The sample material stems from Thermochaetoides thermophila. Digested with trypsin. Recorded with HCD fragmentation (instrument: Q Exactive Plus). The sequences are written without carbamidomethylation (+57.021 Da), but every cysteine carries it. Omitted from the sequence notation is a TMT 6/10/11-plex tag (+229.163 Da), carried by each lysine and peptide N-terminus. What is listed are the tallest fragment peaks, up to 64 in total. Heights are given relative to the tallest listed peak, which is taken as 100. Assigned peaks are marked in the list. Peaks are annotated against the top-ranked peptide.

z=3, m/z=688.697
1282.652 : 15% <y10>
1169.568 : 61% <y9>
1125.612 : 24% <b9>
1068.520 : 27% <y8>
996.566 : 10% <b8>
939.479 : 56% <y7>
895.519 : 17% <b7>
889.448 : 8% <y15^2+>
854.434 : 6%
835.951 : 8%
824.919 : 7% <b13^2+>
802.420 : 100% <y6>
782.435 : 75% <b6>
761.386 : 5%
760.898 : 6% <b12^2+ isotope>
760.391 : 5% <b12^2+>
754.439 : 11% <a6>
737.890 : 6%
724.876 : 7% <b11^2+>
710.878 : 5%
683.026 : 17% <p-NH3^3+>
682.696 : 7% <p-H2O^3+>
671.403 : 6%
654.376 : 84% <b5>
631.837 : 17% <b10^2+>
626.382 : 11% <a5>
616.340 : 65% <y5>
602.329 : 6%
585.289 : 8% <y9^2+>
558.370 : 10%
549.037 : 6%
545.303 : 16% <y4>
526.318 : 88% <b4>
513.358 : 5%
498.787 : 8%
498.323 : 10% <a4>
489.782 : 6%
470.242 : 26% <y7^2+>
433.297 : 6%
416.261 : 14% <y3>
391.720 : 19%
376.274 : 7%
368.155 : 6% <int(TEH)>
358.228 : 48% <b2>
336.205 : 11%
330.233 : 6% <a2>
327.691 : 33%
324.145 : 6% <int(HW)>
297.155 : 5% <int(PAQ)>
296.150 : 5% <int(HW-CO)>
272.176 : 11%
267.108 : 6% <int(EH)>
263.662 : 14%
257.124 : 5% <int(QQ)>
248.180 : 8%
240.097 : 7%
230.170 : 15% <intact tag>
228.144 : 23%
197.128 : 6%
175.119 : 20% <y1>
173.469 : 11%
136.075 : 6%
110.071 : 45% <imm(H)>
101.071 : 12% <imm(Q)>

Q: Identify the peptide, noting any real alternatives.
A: GAPAQQITEHWAEQLR
Confidence in the match: firm, 99%

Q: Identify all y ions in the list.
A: y1, y3, y4, y5, y6, y7, y8, y9, y10 and y15.